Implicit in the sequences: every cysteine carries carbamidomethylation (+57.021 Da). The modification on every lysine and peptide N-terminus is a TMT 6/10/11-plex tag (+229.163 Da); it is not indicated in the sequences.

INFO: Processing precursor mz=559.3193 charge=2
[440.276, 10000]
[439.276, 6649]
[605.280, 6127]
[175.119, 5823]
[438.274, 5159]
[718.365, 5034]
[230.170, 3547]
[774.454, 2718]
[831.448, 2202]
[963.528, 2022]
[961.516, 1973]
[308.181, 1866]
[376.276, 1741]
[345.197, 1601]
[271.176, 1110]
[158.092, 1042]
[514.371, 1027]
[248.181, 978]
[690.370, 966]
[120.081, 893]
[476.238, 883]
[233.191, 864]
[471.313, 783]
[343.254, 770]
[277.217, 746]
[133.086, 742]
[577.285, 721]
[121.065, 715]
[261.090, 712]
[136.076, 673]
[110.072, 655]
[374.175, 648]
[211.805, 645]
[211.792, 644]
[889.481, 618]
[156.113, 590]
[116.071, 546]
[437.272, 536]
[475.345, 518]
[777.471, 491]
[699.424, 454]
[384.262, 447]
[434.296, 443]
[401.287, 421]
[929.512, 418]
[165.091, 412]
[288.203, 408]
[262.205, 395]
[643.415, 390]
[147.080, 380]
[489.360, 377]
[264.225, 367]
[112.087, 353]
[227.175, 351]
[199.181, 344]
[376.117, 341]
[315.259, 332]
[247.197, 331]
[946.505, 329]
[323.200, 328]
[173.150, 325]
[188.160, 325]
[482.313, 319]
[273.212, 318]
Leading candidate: DAWDLLR (confidence 0.90)
PTMs: only the fixed ones
Molecular formula: C48[13C]4H81N12[15N]O14
Calculated mass: 1116.6130 Da
Explained intensity: 17%
Backbone bonds with an ion: 4 of 6
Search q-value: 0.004
Assignments:
* 175.119 = y1 +R
* 288.203 = y2 +L
* 401.287 = y3 +L
* 345.197 = b1 +D
* 158.092 = y1-NH3
* 271.176 = y2-NH3
* 384.262 = y3-NH3
* 112.087 = imm(R-NH3)
* 230.170 = cleaved tag

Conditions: Taxon: Synechococcus elongatus PCC 7942 = FACHB-805. Conditions of this sample: strain: PCC 7942; method: TMT labelling, nanoLC-MS/MS Q Exactive HF-X, HCD DDA; mixed conditions: uninduced, 2 h induced, 4 h induced degron system (3 replicates each). The sample was digested using trypsin.